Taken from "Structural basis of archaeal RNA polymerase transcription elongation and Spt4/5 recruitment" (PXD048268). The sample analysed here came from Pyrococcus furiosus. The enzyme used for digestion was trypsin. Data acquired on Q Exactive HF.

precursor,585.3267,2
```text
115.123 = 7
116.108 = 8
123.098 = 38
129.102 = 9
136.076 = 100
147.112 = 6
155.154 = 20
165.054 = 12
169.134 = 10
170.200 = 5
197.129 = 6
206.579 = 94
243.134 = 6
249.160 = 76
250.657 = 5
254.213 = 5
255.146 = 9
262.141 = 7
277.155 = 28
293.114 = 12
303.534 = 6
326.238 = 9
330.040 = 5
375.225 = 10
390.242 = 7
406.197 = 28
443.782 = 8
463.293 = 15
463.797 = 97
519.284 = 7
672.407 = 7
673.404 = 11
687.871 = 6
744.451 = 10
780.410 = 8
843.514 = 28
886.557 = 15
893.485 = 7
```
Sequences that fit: {"YLLYEIIDK": 0.99}
PTMs: none; Backbone bonds with an ion: 5 of 8; From protein: Flavoprotein (PF0751, Q8U2S9); Species: Pyrococcus furiosus; Residues the ladder does not order: Y1-L2, Y4-I6
Explained peaks: {"y1-H2O+": 129.102, "imm Y": 136.076, "y1+": 147.112, "a2+": 249.160, "y2+": 262.141, "b2+": 277.155, "y3+": 375.225, "b3+": 390.242, "internal LYE": 406.197, "internal LLYE": 519.284, "y6+": 780.410, "y7+": 893.485}